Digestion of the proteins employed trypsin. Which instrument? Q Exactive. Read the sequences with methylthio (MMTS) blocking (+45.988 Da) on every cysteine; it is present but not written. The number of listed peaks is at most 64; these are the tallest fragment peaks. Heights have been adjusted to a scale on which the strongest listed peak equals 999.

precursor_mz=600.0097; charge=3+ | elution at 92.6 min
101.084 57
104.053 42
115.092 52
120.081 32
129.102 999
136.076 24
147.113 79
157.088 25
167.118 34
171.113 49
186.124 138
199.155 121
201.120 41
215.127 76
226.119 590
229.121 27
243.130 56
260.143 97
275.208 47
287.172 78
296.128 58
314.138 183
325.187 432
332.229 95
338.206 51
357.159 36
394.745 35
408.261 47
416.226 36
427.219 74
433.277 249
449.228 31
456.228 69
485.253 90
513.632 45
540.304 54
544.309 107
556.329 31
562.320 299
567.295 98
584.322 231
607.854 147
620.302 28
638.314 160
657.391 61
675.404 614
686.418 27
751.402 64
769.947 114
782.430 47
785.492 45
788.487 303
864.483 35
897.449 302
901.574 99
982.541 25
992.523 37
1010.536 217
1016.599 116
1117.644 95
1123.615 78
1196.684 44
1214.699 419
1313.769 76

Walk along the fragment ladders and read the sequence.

The 3+ precursor at m/z 600.0097 corresponds to a neutral mass of 1797.007 Da.

y series from the C-terminal end, starting value H2O + H+ (19.018):
y1 147.113: +128.095 = K
y2 275.208: +128.095 = K
y3 332.229: +57.021 = G
y4 433.277: +101.048 = T
y5 562.320: +129.043 = E
y6 675.404: +113.084 = L/I
y7 788.487: +113.083 = L/I
y8 901.574: +113.087 = L/I
y9 1016.599: +115.025 = D
y10 1117.644: +101.045 = T
y11 1214.699: +97.055 = P
y12 1313.769: +99.070 = V
Mass difference, last y ion to MH+: 484.25 = a gap, not read here

b series | from N-terminus | start H+ (1.007):
b2 260.143: +259.136 = possibly K + M (order not shown)
b4 485.253: +225.110 = possibly P + Q (order not shown)
b5 584.322: +99.069 = V
b7 782.430: +198.108 = possibly P + T (order not shown)
b8 897.449: +115.019 = D
b9 1010.536: +113.087 = L/I
b10 1123.615: +113.079 = L/I

What the steps support is [gap 259.136][gap 225.110]VPTDLLLETGKK; they leave the rest open. I and L are not distinguished.

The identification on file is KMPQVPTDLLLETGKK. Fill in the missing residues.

KM accounts for the 259.136 gap (calc. 259.135).
PQ accounts for the 225.110 gap (calc. 225.111).
Calculated mass 1797.007 Da; observed 1797.007 Da.

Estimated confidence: 99%
Fragment matches: Imm-M 104.05, y1-H2O 129.10, y1 147.11, internal GK 186.12, internal PQ 226.12, b4++ 243.13, b2 260.14, y2 275.21, internal TGK 287.17, internal PTD 314.14, internal PQV 325.19, y3 332.23, y6++ 338.21, internal MPQ 357.16, y7++ 394.75, internal PTDL 427.22, y4 433.28, b8++ 449.23, internal MPQV 456.23, b4 485.25, y14+++ 513.63, internal PTDLL 540.30, y5-H2O 544.31, a5 556.33, y5 562.32, b5-NH3 567.30, b5 584.32, y11++ 607.85, internal PQVPTD 638.31, y12++ 657.39, y6 675.40, y14++ 769.95, b7 782.43, y7 788.49, b8 897.45, y8 901.57, a9 982.54, b9-H2O 992.52, b9 1010.54, y9 1016.60, y10 1117.64, b10 1123.62, y11-H2O 1196.68, y11 1214.70, y12 1313.77